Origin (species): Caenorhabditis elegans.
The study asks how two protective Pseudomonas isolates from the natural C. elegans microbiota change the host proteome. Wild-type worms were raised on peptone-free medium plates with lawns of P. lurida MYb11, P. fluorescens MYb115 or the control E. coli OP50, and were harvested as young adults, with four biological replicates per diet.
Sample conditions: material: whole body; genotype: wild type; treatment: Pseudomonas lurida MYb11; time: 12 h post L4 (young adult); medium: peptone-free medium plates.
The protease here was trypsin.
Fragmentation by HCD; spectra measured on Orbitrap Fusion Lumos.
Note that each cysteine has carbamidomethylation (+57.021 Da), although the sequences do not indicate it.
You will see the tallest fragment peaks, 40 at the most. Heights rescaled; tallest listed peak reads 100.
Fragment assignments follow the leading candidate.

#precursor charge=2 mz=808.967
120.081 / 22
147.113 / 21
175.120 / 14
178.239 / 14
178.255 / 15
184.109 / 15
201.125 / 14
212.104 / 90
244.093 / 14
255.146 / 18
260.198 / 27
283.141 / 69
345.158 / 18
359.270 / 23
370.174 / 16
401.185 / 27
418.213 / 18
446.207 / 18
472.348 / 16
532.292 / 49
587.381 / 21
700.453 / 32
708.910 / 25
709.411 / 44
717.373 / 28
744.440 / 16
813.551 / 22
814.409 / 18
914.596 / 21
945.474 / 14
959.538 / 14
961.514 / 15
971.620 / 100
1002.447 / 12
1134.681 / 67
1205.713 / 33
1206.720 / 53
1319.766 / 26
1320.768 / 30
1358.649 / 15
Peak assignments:
- 147.113: y1 +K
- 260.198: y2 +L
- 359.270: y3 +V
- 472.348: y4 +I
- 587.381: y5 +D
- 700.453: y6 +I
- 813.551: y7 +I
- 914.596: y8 +T
- 971.620: y9 +G
- 1134.681: y10 +Y
- 1205.713: y11 +A
- 1319.766: y12 +N
- 708.910: y13 2+ +P
- 201.125: b2 +LS
- 283.141: int PNA
- 370.174: int SPNA
- 446.207: int PNAY
- 1320.768: y12 isotope
Top candidate: LSPNAYGTIIDIVLK
Posterior probability: 99%
Modified residues: none | Elemental formula: C75H125N17O22 | Explained intensity: 52% | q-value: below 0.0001 | Source protein: Uncharacterized oxidoreductase F53C11.3 (decr-1.1, Q93761) | Organism: Caenorhabditis elegans | Residues the ladder does not order: L1-S2